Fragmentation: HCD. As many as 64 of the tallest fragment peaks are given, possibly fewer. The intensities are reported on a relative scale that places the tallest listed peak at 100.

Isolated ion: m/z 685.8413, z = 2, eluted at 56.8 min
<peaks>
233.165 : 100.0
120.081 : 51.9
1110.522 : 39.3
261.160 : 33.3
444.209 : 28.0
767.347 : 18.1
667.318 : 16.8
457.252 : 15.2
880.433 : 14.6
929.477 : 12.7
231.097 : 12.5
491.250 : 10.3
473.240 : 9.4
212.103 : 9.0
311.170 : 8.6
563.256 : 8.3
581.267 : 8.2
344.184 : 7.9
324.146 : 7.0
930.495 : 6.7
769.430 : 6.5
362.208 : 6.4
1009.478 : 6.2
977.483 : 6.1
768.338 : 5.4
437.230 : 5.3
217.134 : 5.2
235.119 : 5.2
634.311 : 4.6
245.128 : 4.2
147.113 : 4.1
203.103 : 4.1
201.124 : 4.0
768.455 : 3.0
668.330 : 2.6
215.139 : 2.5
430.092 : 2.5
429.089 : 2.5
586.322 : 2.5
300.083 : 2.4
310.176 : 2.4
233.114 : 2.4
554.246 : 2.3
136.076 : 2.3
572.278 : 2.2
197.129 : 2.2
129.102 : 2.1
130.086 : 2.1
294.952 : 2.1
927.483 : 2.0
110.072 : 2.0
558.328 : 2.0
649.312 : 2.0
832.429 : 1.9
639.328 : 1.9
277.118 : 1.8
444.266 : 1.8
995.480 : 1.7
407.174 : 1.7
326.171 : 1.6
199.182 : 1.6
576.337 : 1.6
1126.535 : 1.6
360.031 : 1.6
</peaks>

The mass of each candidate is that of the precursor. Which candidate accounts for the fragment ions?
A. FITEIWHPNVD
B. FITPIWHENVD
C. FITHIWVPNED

(A)
Counting the matched b and y ions gives 10 for A, 5 for B and 4 for C.

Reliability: 0.99
Marked peaks: H immonium at 110.072; F immonium at 120.081; int. IT-H2O at 197.129; int. TE-CO at 203.103; int. PN at 212.103; int. IT at 215.139; int. TE at 231.097; y2 at 233.114; a2 at 233.165; int. HP at 235.119; b2 at 261.160; int. PNV at 311.170; int. WH at 324.146; int. ITE-H2O at 326.171; int. ITE at 344.184; b3 at 362.208; int. IWH at 437.230; y4 at 444.209; b4-H2O at 473.240; b4 at 491.250; y5-H2O at 563.256; y5 at 581.267; b5-H2O at 586.322; y6 at 767.347; y7 at 880.433; y8 at 1009.478; y9 at 1110.522